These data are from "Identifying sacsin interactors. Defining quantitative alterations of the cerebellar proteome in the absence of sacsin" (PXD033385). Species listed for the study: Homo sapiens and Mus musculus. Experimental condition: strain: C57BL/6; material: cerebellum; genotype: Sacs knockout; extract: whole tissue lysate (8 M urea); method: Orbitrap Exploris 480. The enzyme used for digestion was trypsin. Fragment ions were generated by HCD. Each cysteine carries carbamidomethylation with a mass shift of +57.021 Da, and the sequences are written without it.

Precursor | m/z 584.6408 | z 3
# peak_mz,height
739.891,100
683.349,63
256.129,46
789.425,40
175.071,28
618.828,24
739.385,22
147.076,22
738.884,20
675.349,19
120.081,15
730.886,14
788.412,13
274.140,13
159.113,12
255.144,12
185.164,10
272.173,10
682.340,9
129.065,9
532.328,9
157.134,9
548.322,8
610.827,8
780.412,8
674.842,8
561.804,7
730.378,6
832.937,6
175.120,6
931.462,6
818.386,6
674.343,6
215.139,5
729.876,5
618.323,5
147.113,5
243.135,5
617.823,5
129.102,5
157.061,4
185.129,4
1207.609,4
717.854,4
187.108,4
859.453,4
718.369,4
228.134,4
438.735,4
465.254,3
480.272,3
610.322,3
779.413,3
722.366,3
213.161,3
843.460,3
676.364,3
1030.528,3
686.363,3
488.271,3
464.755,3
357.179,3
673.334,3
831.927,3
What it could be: no confident match
Measured neutral mass: 1750.901 Da